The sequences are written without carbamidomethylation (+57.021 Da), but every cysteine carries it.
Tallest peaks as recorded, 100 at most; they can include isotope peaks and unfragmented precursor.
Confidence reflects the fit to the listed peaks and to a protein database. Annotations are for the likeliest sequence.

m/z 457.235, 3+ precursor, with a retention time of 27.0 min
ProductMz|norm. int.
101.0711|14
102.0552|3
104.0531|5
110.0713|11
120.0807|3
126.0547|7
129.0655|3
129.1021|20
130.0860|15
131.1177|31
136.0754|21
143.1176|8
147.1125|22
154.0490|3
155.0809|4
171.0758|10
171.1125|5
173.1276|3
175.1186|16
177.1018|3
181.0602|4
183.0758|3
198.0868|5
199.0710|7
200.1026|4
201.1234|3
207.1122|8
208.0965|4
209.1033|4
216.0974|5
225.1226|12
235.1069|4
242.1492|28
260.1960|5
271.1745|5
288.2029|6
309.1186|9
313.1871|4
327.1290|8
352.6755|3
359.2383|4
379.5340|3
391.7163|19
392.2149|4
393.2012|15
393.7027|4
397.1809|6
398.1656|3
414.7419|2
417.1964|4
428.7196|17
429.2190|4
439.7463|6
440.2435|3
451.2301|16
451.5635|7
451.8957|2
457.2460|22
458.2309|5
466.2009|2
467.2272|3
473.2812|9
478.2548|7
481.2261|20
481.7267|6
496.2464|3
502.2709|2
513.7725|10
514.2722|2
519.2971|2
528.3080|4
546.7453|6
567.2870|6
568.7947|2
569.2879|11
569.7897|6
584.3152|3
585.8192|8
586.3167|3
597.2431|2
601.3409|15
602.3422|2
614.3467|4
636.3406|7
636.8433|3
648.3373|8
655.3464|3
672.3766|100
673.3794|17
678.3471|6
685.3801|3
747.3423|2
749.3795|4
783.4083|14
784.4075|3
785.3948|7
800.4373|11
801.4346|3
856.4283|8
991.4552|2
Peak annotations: a1 (101.0711), immonium E (102.0552), immonium M (104.0531), immonium H (110.0713), y1-H2O (129.1021), y1-NH3 (130.0860), y1 (147.1125), b2-H2O (198.0868), b2-NH3 (199.0710), b2 (216.0974), int(AVA) (242.1492), y2 (260.1960), b3-NH3 (327.1290), b7-H2O++ (352.6755), y6++ (393.2012), y6++ isotope (393.7027), b4-H2O (397.1809), b4-NH3 (398.1656), b8-H2O++ (417.1964), y7++ (428.7196), y7++ isotope (429.2190), precursor-H2O+++ (451.2301), precursor-H2O+++ isotope (451.5635), precursor-H2O+++ 2nd isotope (451.8957), int(AHEQ) (466.2009), y8++ (478.2548), b9-H2O++ (481.2261), b9-H2O++ isotope (481.7267), b5-H2O (496.2464), y4-NH3 (502.2709), y9++ (513.7725), y9++ isotope (514.2722), y4 (519.2971), b10-H2O++ (546.7453), b6-H2O (567.2870), y10-H2O++ (568.7947), y10-NH3++ (569.2879), y10-NH3++ isotope (569.7897), y5 (648.3373), y6 (785.3948), y7 (856.4283)
Putative peptide: QSQAVAHEQMLK (prob. 99%)
Calculated monoisotopic mass: 1368.6820 Da; Matched intensity: 41%; Cleavages seen: 9 of 11; Measured neutral mass: 1368.683 Da

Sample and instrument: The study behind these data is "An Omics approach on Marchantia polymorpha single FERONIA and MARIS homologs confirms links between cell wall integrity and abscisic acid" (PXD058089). Sample origin: Marchantia polymorpha. Sample details: run type: fraction series; material: thallus with rhizoids; pooled conditions: Tak-1, Tak-2, Mpfer-1, Mpmri-1; extract: strong cation exchange fractionation; fraction: SCX fraction 7. The peptides result from digestion with trypsin. Fragmentation: HCD; instrument: Q Exactive Plus.